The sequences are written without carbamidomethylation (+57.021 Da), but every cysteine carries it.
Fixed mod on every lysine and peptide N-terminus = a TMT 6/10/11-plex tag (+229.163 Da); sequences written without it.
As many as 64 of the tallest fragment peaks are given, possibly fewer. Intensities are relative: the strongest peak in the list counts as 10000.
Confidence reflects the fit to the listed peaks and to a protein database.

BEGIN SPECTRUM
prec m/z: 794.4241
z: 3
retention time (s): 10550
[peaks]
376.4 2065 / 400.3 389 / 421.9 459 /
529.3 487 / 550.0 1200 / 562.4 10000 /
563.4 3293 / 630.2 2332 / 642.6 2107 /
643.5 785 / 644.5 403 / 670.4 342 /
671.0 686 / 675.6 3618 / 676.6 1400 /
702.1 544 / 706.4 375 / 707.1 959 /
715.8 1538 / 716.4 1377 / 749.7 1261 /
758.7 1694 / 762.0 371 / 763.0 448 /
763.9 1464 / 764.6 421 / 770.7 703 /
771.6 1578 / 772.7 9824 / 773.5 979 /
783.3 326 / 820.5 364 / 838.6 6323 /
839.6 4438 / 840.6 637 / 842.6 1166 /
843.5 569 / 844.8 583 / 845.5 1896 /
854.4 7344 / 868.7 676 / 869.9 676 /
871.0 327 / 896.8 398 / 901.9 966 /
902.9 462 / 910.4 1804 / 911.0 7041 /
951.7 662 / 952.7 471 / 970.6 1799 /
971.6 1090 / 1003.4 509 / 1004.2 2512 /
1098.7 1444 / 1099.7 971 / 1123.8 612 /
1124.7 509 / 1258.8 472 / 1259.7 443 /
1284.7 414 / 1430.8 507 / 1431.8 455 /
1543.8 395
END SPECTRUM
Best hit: VAEIEAQQCN[+0.9840]GIYIWK
Reliability: 95%
Modified residues: deamidation on N10
Molecular formula: C102[13C]8H171N23[15N]2O31S
Monoisotopic mass: 2380.2503 Da
Mass error: +0.1 ppm
Explained intensity: 66%
Bond coverage: 12 of 15
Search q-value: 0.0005
Neutral mass: 2380.250 Da
Interpreted peaks: 376.4 -> y1, 400.3 -> b2, 529.3 -> b3, 550.0 -> b8^2+, 562.4 -> y2, 563.4 -> y2 M+1, 630.2 -> b9^2+, 642.6 -> y8^2+ or b4, 675.6 -> y3, 676.6 -> y3 M+1, 706.4 -> y9^2+, 715.8 -> b11^2+, 770.7 -> y10^2+, 771.6 -> b5, 772.7 -> b12^2+, 838.6 -> y4, 842.6 -> b6, 843.5 -> b6 M+1, 854.4 -> b13^2+, 910.4 -> b14^2+, 951.7 -> y5, 952.7 -> y5 M+1, 970.6 -> b7, 971.6 -> b7 M+1, 1098.7 -> b8, 1099.7 -> b8 M+1, 1123.8 -> y7, 1124.7 -> y7 M+1, 1258.8 -> b9, 1259.7 -> b9 M+1, 1430.8 -> b11, 1431.8 -> b11 M+1, 1543.8 -> b12

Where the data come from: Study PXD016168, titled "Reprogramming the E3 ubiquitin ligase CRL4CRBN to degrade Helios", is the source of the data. Source species: Homo sapiens. Sample details: run type: fraction series; strain: Jurkat; material: cells; health: T-cell acute lymphoblastic leukemia cell line; time: 4 hours; tmt channels: vehicle (DMSO) x3, ALV1 1 µM, ALV2 1 µM; fraction: 17. The sample was digested using trypsin. Spectra from Orbitrap Fusion Lumos, fragmentation method CID. Low-resolution MS/MS; allow 0.5 m/z on fragment masses.